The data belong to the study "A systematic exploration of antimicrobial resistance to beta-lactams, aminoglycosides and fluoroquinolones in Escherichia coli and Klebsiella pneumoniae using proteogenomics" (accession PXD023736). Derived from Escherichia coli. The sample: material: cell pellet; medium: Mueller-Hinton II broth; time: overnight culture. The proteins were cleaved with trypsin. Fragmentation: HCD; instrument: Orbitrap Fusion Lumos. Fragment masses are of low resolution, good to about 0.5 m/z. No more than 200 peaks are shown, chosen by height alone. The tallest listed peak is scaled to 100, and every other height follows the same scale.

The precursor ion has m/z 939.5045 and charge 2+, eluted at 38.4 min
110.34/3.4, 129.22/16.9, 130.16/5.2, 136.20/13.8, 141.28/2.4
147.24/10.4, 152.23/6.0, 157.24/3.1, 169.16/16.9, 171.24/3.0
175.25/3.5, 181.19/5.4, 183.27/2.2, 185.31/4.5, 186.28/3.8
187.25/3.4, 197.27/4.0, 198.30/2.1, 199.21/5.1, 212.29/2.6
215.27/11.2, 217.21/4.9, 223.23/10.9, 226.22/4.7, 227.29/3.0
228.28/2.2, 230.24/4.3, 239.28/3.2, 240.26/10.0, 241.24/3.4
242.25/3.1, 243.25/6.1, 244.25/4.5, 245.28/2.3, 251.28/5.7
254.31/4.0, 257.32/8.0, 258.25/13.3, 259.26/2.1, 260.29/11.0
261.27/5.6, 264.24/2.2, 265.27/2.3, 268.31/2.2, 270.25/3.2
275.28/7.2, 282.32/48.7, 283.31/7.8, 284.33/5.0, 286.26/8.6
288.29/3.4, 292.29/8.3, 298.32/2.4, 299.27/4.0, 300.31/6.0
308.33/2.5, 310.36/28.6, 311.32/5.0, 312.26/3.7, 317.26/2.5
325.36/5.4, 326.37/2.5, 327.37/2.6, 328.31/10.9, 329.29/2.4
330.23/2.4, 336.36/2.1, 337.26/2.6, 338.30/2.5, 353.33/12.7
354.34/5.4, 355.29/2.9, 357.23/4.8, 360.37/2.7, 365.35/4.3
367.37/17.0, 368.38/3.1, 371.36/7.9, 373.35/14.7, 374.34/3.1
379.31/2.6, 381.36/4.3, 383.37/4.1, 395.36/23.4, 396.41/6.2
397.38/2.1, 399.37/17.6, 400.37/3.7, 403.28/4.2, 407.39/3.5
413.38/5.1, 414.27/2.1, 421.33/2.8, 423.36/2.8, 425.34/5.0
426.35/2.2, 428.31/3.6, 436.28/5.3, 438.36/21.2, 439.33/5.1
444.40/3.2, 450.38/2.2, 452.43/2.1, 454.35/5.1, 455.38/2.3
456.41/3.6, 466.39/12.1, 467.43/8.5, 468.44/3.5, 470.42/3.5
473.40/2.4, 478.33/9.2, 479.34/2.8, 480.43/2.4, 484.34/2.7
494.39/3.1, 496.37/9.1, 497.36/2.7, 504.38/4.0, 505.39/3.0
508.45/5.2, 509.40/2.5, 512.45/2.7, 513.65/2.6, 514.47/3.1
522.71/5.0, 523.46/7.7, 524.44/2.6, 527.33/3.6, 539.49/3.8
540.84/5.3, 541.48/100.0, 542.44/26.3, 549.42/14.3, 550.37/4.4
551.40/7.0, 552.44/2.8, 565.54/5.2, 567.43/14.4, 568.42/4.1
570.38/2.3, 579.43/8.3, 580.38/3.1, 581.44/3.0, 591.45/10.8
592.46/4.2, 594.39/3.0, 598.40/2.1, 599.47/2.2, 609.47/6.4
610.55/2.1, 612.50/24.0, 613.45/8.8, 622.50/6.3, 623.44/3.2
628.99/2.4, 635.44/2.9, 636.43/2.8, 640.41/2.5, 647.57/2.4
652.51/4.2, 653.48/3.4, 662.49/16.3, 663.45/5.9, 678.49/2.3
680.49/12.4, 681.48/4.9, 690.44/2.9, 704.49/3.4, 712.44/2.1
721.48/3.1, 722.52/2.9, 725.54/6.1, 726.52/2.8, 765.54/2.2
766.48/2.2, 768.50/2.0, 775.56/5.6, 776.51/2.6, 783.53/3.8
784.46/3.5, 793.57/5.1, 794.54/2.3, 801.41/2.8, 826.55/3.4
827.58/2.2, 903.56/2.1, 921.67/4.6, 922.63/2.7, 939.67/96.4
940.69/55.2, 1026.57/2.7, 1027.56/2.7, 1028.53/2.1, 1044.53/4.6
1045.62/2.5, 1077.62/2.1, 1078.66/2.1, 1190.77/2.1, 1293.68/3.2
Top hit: ESTQNKLNEIVAIYQK, probability 90%
Modified residues: none
Explained intensity: 9%
From protein: Hydrogenase-2 large chain (hybC, P0ACE1)
Taxon: Escherichia coli
Labelled peaks: [(147.24, "y1"), (275.28, "y2"), (438.36, "y3"), (551.40, "y4"), (622.50, "y5"), (721.48, "y6"), (1077.62, "y9"), (1190.77, "y10"), (801.41, "b7"), (1044.53, "b9"), (579.43, "b10^2"), (258.25, "y2-NH3"), (136.20, "imm Y"), (439.33, "y3 M+1"), (552.44, "y4 M+1"), (623.44, "y5 M+1"), (1045.62, "b9 M+1")]